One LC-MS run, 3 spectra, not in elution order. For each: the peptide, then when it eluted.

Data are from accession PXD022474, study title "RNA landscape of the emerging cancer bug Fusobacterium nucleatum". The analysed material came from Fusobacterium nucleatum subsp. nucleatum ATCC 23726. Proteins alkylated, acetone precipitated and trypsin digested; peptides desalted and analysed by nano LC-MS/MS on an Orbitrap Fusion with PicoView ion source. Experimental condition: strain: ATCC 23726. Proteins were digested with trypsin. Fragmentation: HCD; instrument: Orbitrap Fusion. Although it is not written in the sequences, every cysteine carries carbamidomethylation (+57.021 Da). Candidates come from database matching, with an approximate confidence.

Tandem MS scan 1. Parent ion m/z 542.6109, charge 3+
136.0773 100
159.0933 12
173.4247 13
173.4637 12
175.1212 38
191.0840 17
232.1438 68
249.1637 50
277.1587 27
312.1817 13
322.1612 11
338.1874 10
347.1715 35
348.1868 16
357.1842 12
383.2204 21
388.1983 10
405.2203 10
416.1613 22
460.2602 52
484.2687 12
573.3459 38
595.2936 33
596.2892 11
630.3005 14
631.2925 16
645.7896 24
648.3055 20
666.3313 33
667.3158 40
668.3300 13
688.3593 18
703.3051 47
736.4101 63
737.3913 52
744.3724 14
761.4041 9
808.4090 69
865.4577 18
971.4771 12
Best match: QYIENIEYLLN(deam)GR - 0.99
Ion assignments:
175.1212 y1
232.1438 y2
347.1715 y3
460.2602 y4
573.3459 y5
736.4101 y6
865.4577 y7
405.2203 b3
648.3055 b5
761.4041 b6
388.1983 b3-NH3
630.3005 b5-H2O
631.2925 b5-NH3
744.3724 b6-NH3
249.1637 int. YI-CO
277.1587 int. YI
357.1842 int. IEN
136.0773 imm(Y)
Eluted at 35.3 min

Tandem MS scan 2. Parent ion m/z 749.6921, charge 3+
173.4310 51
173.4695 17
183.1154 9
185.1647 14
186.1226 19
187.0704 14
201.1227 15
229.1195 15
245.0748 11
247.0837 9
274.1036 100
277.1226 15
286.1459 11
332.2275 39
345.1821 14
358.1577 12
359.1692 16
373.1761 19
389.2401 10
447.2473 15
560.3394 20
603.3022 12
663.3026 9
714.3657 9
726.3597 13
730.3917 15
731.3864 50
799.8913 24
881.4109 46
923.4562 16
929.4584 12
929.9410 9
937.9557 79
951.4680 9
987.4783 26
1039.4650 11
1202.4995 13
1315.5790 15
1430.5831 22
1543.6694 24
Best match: SGEVLM(diox)FENTRFEDLDGKK - 0.90
Ion assignments:
332.2275 y3
447.2473 y4
560.3394 y5
951.4680 y8
726.3597 y12 2+
799.8913 y13 2+
881.4109 y14 2+
937.9557 y15 2+
987.4783 y16 2+
274.1036 b3
373.1761 b4
186.1226 int. GK
187.0704 int. GE
201.1227 int. EV-CO
229.1195 int. EV
245.0748 int. ED
277.1226 int. LM(diox)
358.1577 int. EDL
Eluted at 27.7 min

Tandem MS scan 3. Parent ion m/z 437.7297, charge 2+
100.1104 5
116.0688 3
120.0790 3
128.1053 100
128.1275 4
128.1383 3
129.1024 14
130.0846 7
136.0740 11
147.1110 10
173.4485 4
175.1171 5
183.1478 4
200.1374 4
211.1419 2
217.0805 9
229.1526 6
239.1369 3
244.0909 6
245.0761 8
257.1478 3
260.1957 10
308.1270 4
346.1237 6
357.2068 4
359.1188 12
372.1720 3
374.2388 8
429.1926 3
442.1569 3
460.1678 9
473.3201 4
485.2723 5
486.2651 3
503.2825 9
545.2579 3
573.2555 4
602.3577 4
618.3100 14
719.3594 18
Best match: (ac)-ITDENLK - 0.85
Ion assignments:
147.1110 y1
260.1957 y2
374.2388 y3
503.2825 y4
618.3100 y5
719.3594 y6
257.1478 b2
372.1720 b3
129.1024 y1-H2O
130.0846 y1-NH3
357.2068 y3-NH3
485.2723 y4-H2O
486.2651 y4-NH3
239.1369 b2-H2O
128.1053 a1
229.1526 a2
217.0805 int. TD
244.0909 int. EN
245.0761 int. DE
346.1237 int. TDE
359.1188 int. DEN
460.1678 int. TDEN
Eluted at 22.5 min